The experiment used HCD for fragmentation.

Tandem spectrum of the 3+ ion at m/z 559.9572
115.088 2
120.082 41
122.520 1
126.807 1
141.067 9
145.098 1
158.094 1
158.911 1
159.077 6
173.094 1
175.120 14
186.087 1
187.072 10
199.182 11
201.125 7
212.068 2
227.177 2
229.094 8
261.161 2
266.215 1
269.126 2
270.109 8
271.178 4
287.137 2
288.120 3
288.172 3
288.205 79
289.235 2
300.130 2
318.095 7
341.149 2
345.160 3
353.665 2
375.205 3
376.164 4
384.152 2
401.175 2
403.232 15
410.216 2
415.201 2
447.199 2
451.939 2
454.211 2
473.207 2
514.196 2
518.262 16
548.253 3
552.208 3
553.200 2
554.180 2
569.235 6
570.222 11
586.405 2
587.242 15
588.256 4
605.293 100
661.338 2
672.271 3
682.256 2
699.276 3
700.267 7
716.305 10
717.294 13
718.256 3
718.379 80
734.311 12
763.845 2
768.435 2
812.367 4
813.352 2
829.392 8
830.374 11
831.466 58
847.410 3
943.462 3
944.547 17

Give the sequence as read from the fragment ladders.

From precursor m/z 559.9572 and charge 3+, the neutral mass comes to 1676.850 Da.

Reading from the C-terminal end, the y series starts at water plus a proton (19.018):
y1 175.120: +156.102 = R
y2 288.205: +113.085 = L/I
y3 403.232: +115.027 = D
y4 518.262: +115.030 = D
y5 605.293: +87.031 = S
y6 718.379: +113.086 = L/I
y7 831.466: +113.087 = L/I
y8 944.547: +113.081 = L/I
The gap from the last y ion to the whole peptide (MH+) is 733.31, which corresponds to a gap, not read here

For the b series, read from the N-terminus and start from a proton (1.007):
b 187.072: +186.065 = a gap that may be W, or A + D, or E + G (this step gives no order)
b 288.120: +101.048 = T
b 587.242: +299.122 = a gap, not read here
b 734.311: +147.069 = F

Together the steps give [gap 186.065]T[gap 299.122]FLLLSDDLR, with each open stretch written as its mass. L stands for leucine or isoleucine, which have the same mass.

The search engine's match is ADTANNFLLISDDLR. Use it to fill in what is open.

AD accounts for the 186.065 gap (calc. 186.064).
ANN accounts for the 299.122 gap (calc. 299.123).
Total: 1676.837 Da calculated, 1676.850 Da from the precursor.

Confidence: 0.99
Ion assignments: 605.29 (y5), 718.38 (y6), 288.21 (y2), 831.47 (y7), 120.08 (imm F), 944.55 (y8), 518.26 (y4), 587.24 (b6), 403.23 (y3), 175.12 (y1), 717.29 (b7-NH3), 734.31 (b7), 830.37 (b8-NH3), 199.18 (int LL-CO), 570.22 (b6-NH3), 716.31 (b7-H2O), 187.07 (b2), 270.11 (b3-H2O), 229.09 (int NN), 829.39 (b8-H2O), 318.10 (int SDD), 201.13 (int IS), 569.24 (b6-H2O), 159.08 (a2), 376.16 (int NNF), 271.18 (y2-NH3), 375.21 (int NFL), 288.12 (b3), 943.46 (b9-NH3), 341.15 (b4-H2O), 227.18 (int LL), 447.20 (int ANNF), 287.14 (int TAN), 261.16 (int FL), 269.13 (int TAN-H2O), 300.13 (int ANN), 186.09 (int AN), 173.09 (int TA), 145.10 (int TA-CO), 158.09 (y1-NH3)